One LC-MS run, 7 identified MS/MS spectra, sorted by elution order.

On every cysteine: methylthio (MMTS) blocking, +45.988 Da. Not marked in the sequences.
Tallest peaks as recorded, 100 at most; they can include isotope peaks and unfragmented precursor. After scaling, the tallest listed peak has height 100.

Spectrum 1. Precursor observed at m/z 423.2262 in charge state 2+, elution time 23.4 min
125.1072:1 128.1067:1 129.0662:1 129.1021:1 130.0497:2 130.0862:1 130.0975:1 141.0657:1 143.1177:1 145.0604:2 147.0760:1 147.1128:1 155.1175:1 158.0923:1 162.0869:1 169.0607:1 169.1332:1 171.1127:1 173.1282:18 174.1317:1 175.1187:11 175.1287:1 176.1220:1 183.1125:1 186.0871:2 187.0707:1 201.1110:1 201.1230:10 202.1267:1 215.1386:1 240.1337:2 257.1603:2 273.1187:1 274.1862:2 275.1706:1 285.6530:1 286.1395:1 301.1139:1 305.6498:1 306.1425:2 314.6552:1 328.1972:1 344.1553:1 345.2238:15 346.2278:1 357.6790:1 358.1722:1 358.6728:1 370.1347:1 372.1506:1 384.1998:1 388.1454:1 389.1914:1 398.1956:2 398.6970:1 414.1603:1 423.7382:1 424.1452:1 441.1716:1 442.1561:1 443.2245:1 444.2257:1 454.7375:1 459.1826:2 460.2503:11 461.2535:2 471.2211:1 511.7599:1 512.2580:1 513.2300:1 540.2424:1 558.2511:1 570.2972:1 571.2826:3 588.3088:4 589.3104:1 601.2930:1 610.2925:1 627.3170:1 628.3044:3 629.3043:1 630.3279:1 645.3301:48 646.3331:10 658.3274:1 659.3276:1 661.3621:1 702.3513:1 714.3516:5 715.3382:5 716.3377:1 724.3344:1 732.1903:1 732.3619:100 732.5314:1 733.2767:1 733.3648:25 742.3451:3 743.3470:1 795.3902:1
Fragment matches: y1 +R (175.1187), y2 +V (274.1862), y3 +A (345.2238), y4 +D (460.2503), y5 +Q (588.3088), y6 +G (645.3301), y7 +S (732.3619), b2 +IS (201.1230), y1-NH3 (158.0923), y2-NH3 (257.1603), y3-NH3 (328.1972), y4-NH3 (443.2245), y5-H2O (570.2972), y5-NH3 (571.2826), y5-H2O^2 (285.6530), y6-H2O (627.3170), y6-NH3 (628.3044), y6-NH3^2 (314.6552), y7-H2O (714.3516), y7-NH3 (715.3382), y7-H2O^2 (357.6790), y7-NH3^2 (358.1722), b2-H2O (183.1125), b3-H2O (240.1337), a2 (173.1282), int AV-CO (143.1177), int SG (145.0604), int AV (171.1127), int GQ (186.0871), int DA (187.0707), int SGQ (273.1187), int DAV (286.1395), int GQD (301.1139), int GQDA (372.1506), int SGQD (388.1454), a2 iso1 (174.1317), y1 iso1 (176.1220), b2 iso1 (202.1267), y3 iso1 (346.2278), y4-NH3 iso1 (444.2257), y4 iso1 (461.2535), y5 iso1 (589.3104), y6-NH3 iso1 (629.3043), y6 iso1 (646.3331), y7-NH3 iso1 (716.3377), y7 iso1 (733.3648)
Leading candidate: ISGQDAVR
How sure: almost certain
Modifications: none
Calculated mass: 844.4403 Da
Intensity explained: 88%
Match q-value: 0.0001
Precursor neutral mass: 844.438 Da

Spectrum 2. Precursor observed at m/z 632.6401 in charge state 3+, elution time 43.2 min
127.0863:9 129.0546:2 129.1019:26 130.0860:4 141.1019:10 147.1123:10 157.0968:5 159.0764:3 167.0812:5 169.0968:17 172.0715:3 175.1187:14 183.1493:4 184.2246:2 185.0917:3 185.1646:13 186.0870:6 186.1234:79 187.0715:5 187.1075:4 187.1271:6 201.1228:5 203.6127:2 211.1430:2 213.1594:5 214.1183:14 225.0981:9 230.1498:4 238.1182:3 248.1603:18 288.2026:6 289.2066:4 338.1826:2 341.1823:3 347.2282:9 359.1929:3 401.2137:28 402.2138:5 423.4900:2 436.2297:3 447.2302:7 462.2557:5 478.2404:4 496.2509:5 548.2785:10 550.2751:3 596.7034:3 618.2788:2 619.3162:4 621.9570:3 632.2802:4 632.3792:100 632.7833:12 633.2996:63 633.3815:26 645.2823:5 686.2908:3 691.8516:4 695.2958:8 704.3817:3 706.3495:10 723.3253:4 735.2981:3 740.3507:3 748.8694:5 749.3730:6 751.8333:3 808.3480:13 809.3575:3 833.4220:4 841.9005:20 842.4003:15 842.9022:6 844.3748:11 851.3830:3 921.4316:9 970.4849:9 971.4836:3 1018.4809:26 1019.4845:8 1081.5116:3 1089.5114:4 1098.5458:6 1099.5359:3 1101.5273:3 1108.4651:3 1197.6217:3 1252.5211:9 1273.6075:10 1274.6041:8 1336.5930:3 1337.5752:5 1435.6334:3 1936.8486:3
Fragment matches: y1 +K (147.1123), y2 +T (248.1603), y3 +V (347.2282), y4 +D (462.2557), y6 +EI (704.3817), y7 +E (833.4220), y8 +H (970.4849), y9 +Q (1098.5458), y12^2 +GQV (691.8516), y13^2 +N (748.8694), y15^2 +GE (841.9005), b2 +NV (214.1183), y1-H2O (129.1019), y1-NH3 (130.0860), y2-H2O (230.1498), y9-NH3 (1081.5116), y13-NH3^2 (740.3507), a2 (186.1234), a2 iso1 (187.1271), y13^2 iso1 (749.3730), y15^2 iso1 (842.4003), y15^2 iso2 (842.9022), y8 iso1 (971.4836)
Leading candidate: NVGENGQVQHEEIDVTK
How sure: almost certain
Modifications: none
Calculated mass: 1894.9021 Da
Intensity explained: 31%
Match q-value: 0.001
From protein: ABC transporter domain-containing protein (AXG93_2121s1060, A0A176WCN8)
Location: 68-84
Precursor neutral mass: 1894.898 Da

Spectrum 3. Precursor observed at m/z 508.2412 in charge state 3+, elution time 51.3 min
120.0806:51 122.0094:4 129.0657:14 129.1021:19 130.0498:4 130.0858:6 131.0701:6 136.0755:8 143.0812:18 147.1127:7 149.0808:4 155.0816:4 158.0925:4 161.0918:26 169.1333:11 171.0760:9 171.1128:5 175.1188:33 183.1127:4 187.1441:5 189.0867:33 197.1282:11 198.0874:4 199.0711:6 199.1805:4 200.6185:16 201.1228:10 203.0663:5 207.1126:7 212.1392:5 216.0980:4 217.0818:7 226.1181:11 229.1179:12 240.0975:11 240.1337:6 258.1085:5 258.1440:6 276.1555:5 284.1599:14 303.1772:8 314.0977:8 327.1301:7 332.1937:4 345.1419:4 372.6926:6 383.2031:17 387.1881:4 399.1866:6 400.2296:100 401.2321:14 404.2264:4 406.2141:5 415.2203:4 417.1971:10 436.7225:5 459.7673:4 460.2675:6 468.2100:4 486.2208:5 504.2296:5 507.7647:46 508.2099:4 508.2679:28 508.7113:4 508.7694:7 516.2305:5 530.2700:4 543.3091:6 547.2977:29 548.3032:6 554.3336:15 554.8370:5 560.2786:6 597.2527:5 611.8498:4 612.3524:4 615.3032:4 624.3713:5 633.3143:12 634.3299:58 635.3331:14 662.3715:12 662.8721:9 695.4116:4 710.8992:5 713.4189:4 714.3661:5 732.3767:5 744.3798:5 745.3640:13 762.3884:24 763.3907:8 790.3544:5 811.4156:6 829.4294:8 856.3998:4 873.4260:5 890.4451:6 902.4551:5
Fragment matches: y1 +R (175.1188), y2 +Q (303.1772), y3 +P (400.2296), y3^2 (200.6185), y4 +F (547.2977), y5 +S (634.3299), y6 +Q (762.3884), y7 +Q (890.4451), b2 +ST (189.0867), b4 +LD (417.1971), b5 +S (504.2296), y1-NH3 (158.0925), y3-NH3 (383.2031), y4-NH3 (530.2700), y6-H2O (744.3798), y6-NH3 (745.3640), y6-H2O^2 (372.6926), y7-NH3 (873.4260), y7-H2O^2 (436.7225), b2-H2O (171.0760), b3-H2O (284.1599), b4-H2O (399.1866), b5-H2O (486.2208), a2 (161.0918), int QS-H2O (198.0874), int SE-H2O (199.0711), int LD-CO (201.1228), int DS (203.0663), int QS (216.0980), int SE (217.0818), int PQ (226.1181), int LD (229.1179), int EQ-H2O (240.0975), int EQ (258.1085), int SEQ-H2O (327.1301), int SEQ (345.1419), F immonium (120.0806), y3 iso1 (401.2321), y4 iso1 (548.3032), y5 iso1 (635.3331), y6 iso1 (763.3907)
Leading candidate: STLDSEQQSFPQR
How sure: almost certain
Modifications: none
Calculated mass: 1521.7059 Da
Intensity explained: 59%
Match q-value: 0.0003
Precursor neutral mass: 1521.702 Da

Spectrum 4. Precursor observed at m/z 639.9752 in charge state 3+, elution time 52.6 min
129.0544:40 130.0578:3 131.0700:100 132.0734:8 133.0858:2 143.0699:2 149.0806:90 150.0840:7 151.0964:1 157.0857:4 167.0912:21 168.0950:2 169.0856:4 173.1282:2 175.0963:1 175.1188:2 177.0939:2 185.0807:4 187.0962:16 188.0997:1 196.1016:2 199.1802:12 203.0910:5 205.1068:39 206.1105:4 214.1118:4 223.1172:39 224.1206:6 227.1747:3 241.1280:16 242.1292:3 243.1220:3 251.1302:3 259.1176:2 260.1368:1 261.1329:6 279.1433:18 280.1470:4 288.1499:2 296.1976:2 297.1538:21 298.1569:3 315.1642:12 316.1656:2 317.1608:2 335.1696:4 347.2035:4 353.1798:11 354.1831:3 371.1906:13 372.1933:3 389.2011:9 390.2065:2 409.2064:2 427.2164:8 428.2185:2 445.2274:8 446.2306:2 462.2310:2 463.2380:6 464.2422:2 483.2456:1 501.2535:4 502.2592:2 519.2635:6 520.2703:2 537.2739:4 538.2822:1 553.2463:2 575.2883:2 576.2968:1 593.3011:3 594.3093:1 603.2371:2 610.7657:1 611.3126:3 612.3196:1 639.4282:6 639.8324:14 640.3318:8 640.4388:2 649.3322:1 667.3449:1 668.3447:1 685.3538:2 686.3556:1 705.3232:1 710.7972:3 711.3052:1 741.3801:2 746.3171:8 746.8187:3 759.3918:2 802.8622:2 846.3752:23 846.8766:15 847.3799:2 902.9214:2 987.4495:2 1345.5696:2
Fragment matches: y1 +R (175.1188), y3 +TA (347.2035), y4 +D (462.2310), y6 +QD (705.3232), y9^2 +RED (553.2463), y10^2 +D (610.7657), y12^2 +AE (710.7972), y13^2 +A (746.3171), y14^2 +I (802.8622), y15^2 +S (846.3752), y16^2 +I (902.9214), b2 +LI (227.1747), b3-H2O (296.1976), a2 (199.1802), y12^2 iso1 (711.3052), y13^2 iso1 (746.8187), y15^2 iso1 (846.8766), y15^2 iso2 (847.3799)
Leading candidate: LISIAAEDREDQDDTAR
How sure: highly likely
Modifications: none
Calculated mass: 1916.9076 Da
Intensity explained: 12%
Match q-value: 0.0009
From protein: PWWP domain-containing protein (AXG93_3309s1480, A0A176W5S8)
Location: 415-431
Precursor neutral mass: 1916.904 Da

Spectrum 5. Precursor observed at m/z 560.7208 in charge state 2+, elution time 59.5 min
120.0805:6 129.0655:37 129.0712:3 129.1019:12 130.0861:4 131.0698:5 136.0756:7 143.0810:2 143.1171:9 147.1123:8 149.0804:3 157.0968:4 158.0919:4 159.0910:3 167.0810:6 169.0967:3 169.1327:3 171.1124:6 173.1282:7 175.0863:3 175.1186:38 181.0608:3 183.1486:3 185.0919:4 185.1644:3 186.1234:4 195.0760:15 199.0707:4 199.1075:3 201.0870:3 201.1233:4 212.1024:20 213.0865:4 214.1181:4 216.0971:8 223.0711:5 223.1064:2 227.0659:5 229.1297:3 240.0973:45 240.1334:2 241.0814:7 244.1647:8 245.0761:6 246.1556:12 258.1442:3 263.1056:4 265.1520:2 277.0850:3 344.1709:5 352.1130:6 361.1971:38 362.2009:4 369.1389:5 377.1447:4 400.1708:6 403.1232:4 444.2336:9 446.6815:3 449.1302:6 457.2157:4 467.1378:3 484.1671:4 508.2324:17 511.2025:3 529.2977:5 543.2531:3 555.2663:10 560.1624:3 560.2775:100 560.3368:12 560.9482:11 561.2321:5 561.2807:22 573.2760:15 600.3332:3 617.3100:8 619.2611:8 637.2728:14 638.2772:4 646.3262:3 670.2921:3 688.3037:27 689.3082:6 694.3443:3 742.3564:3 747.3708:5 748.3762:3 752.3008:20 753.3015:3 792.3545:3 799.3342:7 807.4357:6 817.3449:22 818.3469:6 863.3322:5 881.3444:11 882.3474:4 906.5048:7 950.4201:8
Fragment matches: y1 +R (175.1186), y2 +W (361.1971), y3 +M(+15.99) (508.2324), y4 +E (637.2728), y5 +D (752.3008), y6 +E (881.3444), b2 +(-17.03)-QQ (240.0973), b3 +E (369.1389), b4 +D (484.1671), y1-NH3 (158.0919), y2-NH3 (344.1709), y3-CH4SO (444.2336), y4-CH4SO (573.2760), y4-H2O (619.2611), y5-CH4SO (688.3037), y6-CH4SO (817.3449), y6-H2O (863.3322), b2-NH3 (223.0711), b3-NH3 (352.1130), b4-NH3 (467.1378), a2 (212.1024), W immonium (159.0910), y2 iso1 (362.2009), y4 iso1 (638.2772), y5-CH4SO iso1 (689.3082), y5 iso1 (753.3015), y6-CH4SO iso1 (818.3469), y6 iso1 (882.3474)
Leading candidate: (-17.03)-QQEDEM(+15.99)WR
How sure: almost certain
Modifications: cyclisation to pyroglutamate on the N-terminus and oxidation on M6
Calculated mass: 1119.4291 Da
Intensity explained: 41%
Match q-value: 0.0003
From protein: LysM domain-containing protein (AXG93_4448s1050, A0A176VD03)
Location: 1045-1052
Precursor neutral mass: 1119.427 Da

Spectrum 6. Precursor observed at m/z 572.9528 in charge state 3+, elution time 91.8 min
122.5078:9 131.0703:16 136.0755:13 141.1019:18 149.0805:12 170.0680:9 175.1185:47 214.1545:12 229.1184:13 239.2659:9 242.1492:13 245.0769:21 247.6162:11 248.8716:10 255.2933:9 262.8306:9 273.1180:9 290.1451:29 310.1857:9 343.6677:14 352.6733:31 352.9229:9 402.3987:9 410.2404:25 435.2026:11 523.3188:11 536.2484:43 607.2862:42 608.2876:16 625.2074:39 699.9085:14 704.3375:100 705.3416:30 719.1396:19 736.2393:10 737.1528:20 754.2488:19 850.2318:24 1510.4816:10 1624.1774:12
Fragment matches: y1 +R (175.1185), y3 +ME (435.2026), y4 +T (536.2484), y5 +A (607.2862), y6 +P (704.3375), y6^2 (352.6733), b2 +QL (242.1492), y6-H2O^2 (343.6677), b4-H2O (410.2404), b5-H2O (523.3188), a2 (214.1545), int LD (229.1184), int DE (245.0769), y5 iso1 (608.2876), y6 iso1 (705.3416)
Leading candidate: QLSVLLDEDPATMER
How sure: highly likely
Modifications: none
Calculated mass: 1715.8400 Da
Intensity explained: 55%
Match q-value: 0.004
Precursor neutral mass: 1715.837 Da

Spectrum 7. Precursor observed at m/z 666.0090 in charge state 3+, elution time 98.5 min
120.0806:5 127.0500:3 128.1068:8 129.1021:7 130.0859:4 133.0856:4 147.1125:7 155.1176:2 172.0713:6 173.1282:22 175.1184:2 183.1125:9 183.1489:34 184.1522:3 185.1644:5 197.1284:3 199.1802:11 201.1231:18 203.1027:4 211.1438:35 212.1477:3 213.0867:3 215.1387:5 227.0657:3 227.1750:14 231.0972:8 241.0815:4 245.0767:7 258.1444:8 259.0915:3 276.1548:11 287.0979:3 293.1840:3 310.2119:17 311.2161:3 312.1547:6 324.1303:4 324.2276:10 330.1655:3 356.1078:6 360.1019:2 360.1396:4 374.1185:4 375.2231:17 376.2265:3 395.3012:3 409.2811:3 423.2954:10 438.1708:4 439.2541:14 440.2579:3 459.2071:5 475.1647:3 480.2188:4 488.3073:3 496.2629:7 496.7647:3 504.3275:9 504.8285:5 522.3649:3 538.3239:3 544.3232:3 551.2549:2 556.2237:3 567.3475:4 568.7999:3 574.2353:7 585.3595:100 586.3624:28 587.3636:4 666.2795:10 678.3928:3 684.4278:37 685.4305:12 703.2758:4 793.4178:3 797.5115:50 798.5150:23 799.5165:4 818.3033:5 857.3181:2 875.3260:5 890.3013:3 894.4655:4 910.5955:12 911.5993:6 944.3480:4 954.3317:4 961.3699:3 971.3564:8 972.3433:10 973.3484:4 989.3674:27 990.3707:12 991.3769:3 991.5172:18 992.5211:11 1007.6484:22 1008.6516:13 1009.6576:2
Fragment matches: y1 +K (147.1125), y2 +E (276.1548), y3 +V (375.2231), y4 +L (488.3073), y5 +P (585.3595), y5^2 (293.1840), y6 +V (684.4278), y7 +L (797.5115), y8 +L (910.5955), y9 +P (1007.6484), y9^2 (504.3275), b2 +VT (201.1231), b3 +E (330.1655), b4 +E (459.2071), b5 +D (574.2353), b6 +E (703.2758), b7 +D (818.3033), b8 +G (875.3260), b9 +N (989.3674), y1-H2O (129.1021), y1-NH3 (130.0859), y2-H2O (258.1444), y5-H2O (567.3475), b2-H2O (183.1125), b3-H2O (312.1547), b5-H2O (556.2237), b8-H2O (857.3181), b9-H2O (971.3564), b9-NH3 (972.3433), a2 (173.1282), a9 (961.3699), int GN (172.0713), int PL-CO (183.1489), int VP (197.1284), int LL-CO (199.1802), int TE-CO (203.1027), int PL (211.1438), int TE-H2O (213.0867), int ED-H2O (227.0657), int LL (227.1750), int TE (231.0972), int EE-H2O (241.0815), int ED (245.0767), int EE (259.0915), int DGN (287.0979), int LVP (310.2119), int PLL (324.2276), int EED-H2O (356.1078), int DED (360.1019), int TEE (360.1396), int EED (374.1185), int VPLV (409.2811), int PLLV (423.2954), int PLVE (439.2541), int TEED (475.1647), int PL-CO iso1 (184.1522), int PL iso1 (212.1477), int LVP iso1 (311.2161), y3 iso1 (376.2265), int PLVE iso1 (440.2579), y9^2 iso1 (504.8285), y5 iso1 (586.3624), y5 iso2 (587.3636), y6 iso1 (685.4305), y7 iso1 (798.5150), y7 iso2 (799.5165), y8 iso1 (911.5993), b9-NH3 iso1 (973.3484), b9 iso1 (990.3707), b9 iso2 (991.3769), y9 iso1 (1008.6516), y9 iso2 (1009.6576)
Leading candidate: VTEEDEDGNPLLVPLVEK
How sure: almost certain
Modifications: none
Calculated mass: 1995.0048 Da
Intensity explained: 85%
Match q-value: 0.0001
From protein: Putative rRNA methyltransferase (AXG93_1774s1070, A0A176W1Q6)
Location: 546-563
Precursor neutral mass: 1995.005 Da

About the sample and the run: This one is from Marchantia polymorpha. For digestion, trypsin was used. Which instrument and fragmentation? Orbitrap Exploris 480 and HCD.